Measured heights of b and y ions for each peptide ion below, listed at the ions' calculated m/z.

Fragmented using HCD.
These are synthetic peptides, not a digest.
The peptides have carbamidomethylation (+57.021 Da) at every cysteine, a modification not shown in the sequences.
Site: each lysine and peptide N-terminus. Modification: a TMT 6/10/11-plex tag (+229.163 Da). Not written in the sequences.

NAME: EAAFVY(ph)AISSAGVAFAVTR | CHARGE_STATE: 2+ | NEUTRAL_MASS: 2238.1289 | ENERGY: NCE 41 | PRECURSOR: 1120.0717
|| mz || int || assignment ||
|| 175.119 || 54 || y(1) ||
|| 276.167 || 11 || y(2) ||
|| 359.213 || 98 || b(1) ||
|| 375.235 || 5 || y(3) ||
|| 430.250 || 94 || b(2) ||
|| 501.287 || 100 || b(3) ||
|| 593.341 || 9 || y(5) ||
|| 648.355 || 74 || b(4) ||
|| 664.378 || 14 || y(6) ||
|| 747.424 || 42 || b(5) ||
|| 763.446 || 5 || y(7) ||
|| 820.468 || 11 || y(8) ||
|| 891.505 || 10 || y(9) ||
|| 978.537 || 8 || y(10) ||
|| 990.453 || 17 || b(6) ||
|| 1061.491 || 16 || b(7) ||
|| 1065.569 || 14 || y(11) ||
|| 1174.575 || 4 || b(8) ||
|| 1178.653 || 7 || y(12) ||
|| 1249.690 || 11 || y(13) ||
$$$$

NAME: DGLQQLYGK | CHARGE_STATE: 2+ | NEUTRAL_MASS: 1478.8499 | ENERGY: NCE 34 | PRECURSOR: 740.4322
|| mz || int || assignment ||
|| 345.197 || 82 || b(1) ||
|| 376.276 || 35 || y(1) ||
|| 402.219 || 35 || b(2) ||
|| 433.297 || 99 || y(2) ||
|| 515.303 || 62 || b(3) ||
|| 596.361 || 100 || y(3) ||
|| 643.361 || 60 || b(4) ||
|| 709.445 || 56 || y(4) ||
|| 771.420 || 69 || b(5) ||
|| 837.503 || 32 || y(5) ||
|| 884.504 || 46 || b(6) ||
|| 965.562 || 23 || y(6) ||
|| 1047.567 || 24 || b(7) ||
|| 1078.646 || 5 || y(7) ||
|| 1104.589 || 7 || b(8) ||
|| 1135.667 || 28 || y(8) ||
$$$$

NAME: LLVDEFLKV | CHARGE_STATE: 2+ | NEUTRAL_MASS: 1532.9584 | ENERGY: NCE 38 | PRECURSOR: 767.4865
|| mz || int || assignment ||
|| 343.254 || 100 || b(1) ||
|| 456.338 || 75 || b(2) ||
|| 475.344 || 47 || y(2) ||
|| 555.407 || 34 || b(3) ||
|| 588.428 || 24 || y(3) ||
|| 670.434 || 64 || b(4) ||
|| 708.947 || 28 || b(8)²⁺ ||
|| 735.497 || 22 || y(4) ||
|| 799.476 || 34 || b(5) ||
|| 864.539 || 34 || y(5) ||
|| 946.545 || 26 || b(6) ||
|| 979.566 || 28 || y(6) ||
|| 1059.629 || 16 || b(7) ||
|| 1078.635 || 23 || y(7) ||
|| 1191.719 || 23 || y(8) ||
$$$$

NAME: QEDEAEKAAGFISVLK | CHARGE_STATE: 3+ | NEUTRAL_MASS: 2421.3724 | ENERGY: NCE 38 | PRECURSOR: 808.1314
|| mz || int || assignment ||
|| 120.081 || 7 || imm. F ||
|| 358.229 || 41 || b(1) ||
|| 376.276 || 100 || y(1) ||
|| 487.271 || 25 || b(2) ||
|| 489.360 || 69 || y(2) ||
|| 588.428 || 22 || y(3) ||
|| 602.298 || 67 || b(3) ||
|| 644.843 || 48 || b(7)²⁺ ||
|| 675.460 || 68 || y(4) ||
|| 680.361 || 46 || b(8)²⁺ ||
|| 715.880 || 38 || b(9)²⁺ ||
|| 731.341 || 21 || b(4) ||
|| 744.391 || 44 || b(10)²⁺ ||
|| 746.487 || 20 || y(10)²⁺ ||
|| 788.544 || 29 || y(5) ||
|| 811.008 || 7 || y(11)²⁺ ||
|| 817.925 || 51 || b(11)²⁺ ||
|| 846.527 || 10 || y(12)²⁺ ||
|| 874.467 || 28 || b(12)²⁺ ||
|| 911.048 || 20 || y(13)²⁺ ||
|| 917.983 || 29 || b(13)²⁺ ||
|| 931.421 || 19 || b(6) ||
|| 935.613 || 8 || y(6) ||
|| 967.517 || 11 || b(14)²⁺ ||
|| 968.561 || 8 || y(14)²⁺ ||
|| 992.634 || 25 || y(7) ||
|| 1024.059 || 8 || b(15)²⁺ ||
|| 1033.083 || 13 || y(15)²⁺ ||
|| 1063.671 || 15 || y(8) ||
|| 1288.678 || 2 || b(7) ||
|| 1430.753 || 1 || b(9) ||
|| 1487.774 || 2 || b(10) ||
$$$$

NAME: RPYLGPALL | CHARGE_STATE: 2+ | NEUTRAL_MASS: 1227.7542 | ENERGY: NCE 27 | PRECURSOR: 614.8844
|| mz || int || assignment ||
|| 132.102 || 3 || y(1) ||
|| 245.186 || 10 || y(2) ||
|| 380.239 || 2 || b(4)²⁺ ||
|| 386.271 || 8 || b(1) ||
|| 408.750 || 4 || b(5)²⁺ ||
|| 413.276 || 4 || y(4) ||
|| 457.276 || 5 || b(6)²⁺ ||
|| 470.297 || 3 || y(5) ||
|| 492.795 || 37 || b(7)²⁺ ||
|| 549.337 || 100 || b(8)²⁺ ||
|| 646.387 || 1 || b(3) ||
|| 759.471 || 4 || b(4) ||
|| 816.493 || 4 || b(5) ||
|| 843.497 || 3 || y(8) ||
|| 984.583 || 7 || b(7) ||
|| 1097.667 || 1 || b(8) ||
$$$$

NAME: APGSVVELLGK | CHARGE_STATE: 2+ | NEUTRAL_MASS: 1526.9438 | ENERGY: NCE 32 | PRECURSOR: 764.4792
|| mz || int || assignment ||
|| 301.207 || 100 || b(1) ||
|| 376.276 || 13 || y(1) ||
|| 398.260 || 2 || b(2) ||
|| 433.297 || 41 || y(2) ||
|| 455.282 || 4 || b(3) ||
|| 542.314 || 9 || b(4) ||
|| 546.381 || 25 || y(3) ||
|| 614.379 || 26 || y(10)²⁺ ||
|| 641.382 || 14 || b(5) ||
|| 659.465 || 22 || y(4) ||
|| 740.450 || 11 || b(6) ||
|| 788.508 || 23 || y(5) ||
|| 869.493 || 19 || b(7) ||
|| 887.576 || 22 || y(6) ||
|| 982.577 || 16 || b(8) ||
|| 986.645 || 6 || y(7) ||
|| 1073.677 || 5 || y(8) ||
|| 1095.661 || 15 || b(9) ||
|| 1130.698 || 5 || y(9) ||
|| 1152.683 || 5 || b(10) ||
|| 1227.751 || 93 || y(10) ||
$$$$